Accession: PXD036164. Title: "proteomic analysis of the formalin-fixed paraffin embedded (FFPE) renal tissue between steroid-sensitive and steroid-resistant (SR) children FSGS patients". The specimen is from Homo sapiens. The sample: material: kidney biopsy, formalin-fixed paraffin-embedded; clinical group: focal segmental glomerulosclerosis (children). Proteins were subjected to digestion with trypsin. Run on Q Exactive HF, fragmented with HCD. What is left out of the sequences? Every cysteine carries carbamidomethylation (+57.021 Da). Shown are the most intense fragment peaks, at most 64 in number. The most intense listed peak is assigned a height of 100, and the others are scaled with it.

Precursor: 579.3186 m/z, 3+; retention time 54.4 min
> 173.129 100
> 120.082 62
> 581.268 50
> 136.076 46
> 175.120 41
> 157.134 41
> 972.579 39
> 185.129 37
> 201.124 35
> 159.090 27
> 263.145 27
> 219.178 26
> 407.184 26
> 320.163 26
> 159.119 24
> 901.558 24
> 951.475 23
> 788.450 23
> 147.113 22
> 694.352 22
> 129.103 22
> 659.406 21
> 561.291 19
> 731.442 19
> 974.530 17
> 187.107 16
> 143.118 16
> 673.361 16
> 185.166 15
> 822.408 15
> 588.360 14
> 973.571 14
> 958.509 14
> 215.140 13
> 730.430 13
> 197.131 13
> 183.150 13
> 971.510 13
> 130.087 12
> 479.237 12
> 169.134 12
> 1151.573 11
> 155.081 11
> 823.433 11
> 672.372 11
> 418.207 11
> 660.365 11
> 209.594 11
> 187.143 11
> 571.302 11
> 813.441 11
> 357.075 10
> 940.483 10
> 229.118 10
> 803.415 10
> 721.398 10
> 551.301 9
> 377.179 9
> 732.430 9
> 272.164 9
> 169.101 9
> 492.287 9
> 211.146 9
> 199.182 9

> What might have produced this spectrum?
SILGTLTVEQIYQDR (0.99)

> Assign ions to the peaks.
136.076 imm. Y, 173.129 a(2), 175.120 y(1), 201.124 b(2), 418.207 y(3), 581.268 y(4), 694.352 y(5), 822.408 y(6), 1151.573 y(9)

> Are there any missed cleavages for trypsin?
None were missed.

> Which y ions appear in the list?
y1, y3, y4, y5, y6 and y9.

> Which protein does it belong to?
Flotillin-2 (FLOT2, Q14254), residues 113 to 127.

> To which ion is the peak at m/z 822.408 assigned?
What appears at m/z 822.408 is y(6), namely the last 6 residues (QIYQDR), charge 1+.